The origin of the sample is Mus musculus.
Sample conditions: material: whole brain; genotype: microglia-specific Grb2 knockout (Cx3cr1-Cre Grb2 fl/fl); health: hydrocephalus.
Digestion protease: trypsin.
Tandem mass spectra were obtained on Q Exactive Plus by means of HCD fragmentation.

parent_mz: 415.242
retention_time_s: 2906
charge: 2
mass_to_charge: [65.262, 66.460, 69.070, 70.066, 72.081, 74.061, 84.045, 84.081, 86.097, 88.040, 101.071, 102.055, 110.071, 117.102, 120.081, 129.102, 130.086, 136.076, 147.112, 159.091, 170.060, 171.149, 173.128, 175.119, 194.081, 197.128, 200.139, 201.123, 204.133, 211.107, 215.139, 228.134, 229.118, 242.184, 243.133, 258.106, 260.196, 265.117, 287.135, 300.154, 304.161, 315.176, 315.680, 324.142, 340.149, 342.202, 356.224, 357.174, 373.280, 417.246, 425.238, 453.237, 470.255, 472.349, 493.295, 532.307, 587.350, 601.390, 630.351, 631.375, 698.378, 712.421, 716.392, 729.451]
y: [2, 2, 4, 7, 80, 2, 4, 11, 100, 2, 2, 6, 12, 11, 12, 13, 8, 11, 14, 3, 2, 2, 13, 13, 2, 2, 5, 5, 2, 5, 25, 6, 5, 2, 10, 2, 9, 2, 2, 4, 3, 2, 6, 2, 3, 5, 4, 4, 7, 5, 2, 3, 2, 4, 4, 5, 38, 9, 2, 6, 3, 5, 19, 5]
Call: IEGLIER, probability 0.98
Modifications: none; Cleavages seen: 6 of 6; Stretches of unproven order: none
Ions assigned:
| m/z | ion |
|---|---|
| 86.10 | imm L/I |
| 587.35 | y5 |
| 215.14 | a2 |
| 716.39 | y6 |
| 175.12 | y1 |
| 243.13 | b2 |
| 102.06 | imm E |
| 417.25 | y3 |
| 300.15 | b3 |
| 84.05 | imm E-H2O |
| 698.38 | y6-H2O |
| 304.16 | y2 |
| 287.14 | y2-NH3 |
Probable co-eluting peptide: VQEVLLK (2+, m/z 414.76): y1 147.11, b2 228.13, y2 260.20, b3 357.17, y3 373.28, y4 472.35, y5 601.39, y6 729.45